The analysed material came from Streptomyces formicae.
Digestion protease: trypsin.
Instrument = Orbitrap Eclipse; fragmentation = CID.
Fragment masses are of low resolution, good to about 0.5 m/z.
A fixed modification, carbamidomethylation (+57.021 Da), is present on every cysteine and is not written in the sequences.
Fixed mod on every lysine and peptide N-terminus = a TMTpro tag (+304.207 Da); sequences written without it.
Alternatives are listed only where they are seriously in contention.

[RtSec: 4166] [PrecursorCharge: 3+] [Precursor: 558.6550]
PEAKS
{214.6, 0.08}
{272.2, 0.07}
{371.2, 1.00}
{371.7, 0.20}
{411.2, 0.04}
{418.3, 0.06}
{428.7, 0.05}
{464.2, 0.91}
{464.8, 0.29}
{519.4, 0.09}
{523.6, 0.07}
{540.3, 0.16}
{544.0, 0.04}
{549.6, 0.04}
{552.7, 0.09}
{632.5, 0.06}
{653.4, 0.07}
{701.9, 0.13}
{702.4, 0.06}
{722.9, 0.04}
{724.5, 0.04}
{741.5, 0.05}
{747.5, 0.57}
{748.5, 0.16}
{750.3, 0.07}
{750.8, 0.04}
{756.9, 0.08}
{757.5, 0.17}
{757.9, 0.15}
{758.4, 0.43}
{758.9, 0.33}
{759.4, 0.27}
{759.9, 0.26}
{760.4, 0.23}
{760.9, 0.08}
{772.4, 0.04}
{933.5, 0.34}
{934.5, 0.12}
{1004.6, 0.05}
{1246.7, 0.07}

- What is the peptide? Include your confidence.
  1. LTLDADALERPR [0.99]

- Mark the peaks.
  214.6  y3++
272.2  y2
371.2  y6++
411.2  y3-NH3
418.3  b1
428.7  y7++
464.2  y8++
519.4  b2
540.3  y4-NH3
552.7  precursor-H2O+++
632.5  b3
653.4  y5-NH3
701.9  b10++
724.5  y6-NH3
741.5  y6
747.5  b4
748.5  b4 iso1
750.3  b11++
933.5  b6
934.5  b6 iso1
1004.6  b7
1246.7  b9

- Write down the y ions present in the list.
  y2, y3, y6, y7 and y8.

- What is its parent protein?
  Hydrogenase maturation protease (KY5_7214, A0A291QKY4), residues 84 to 95.

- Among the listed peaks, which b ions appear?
  b1, b2, b3, b4, b6, b7, b9, b10 and b11.

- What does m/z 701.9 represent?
  It is b10++ at m/z 701.9: the first 10 residues (LTLDADALER), charge 2+.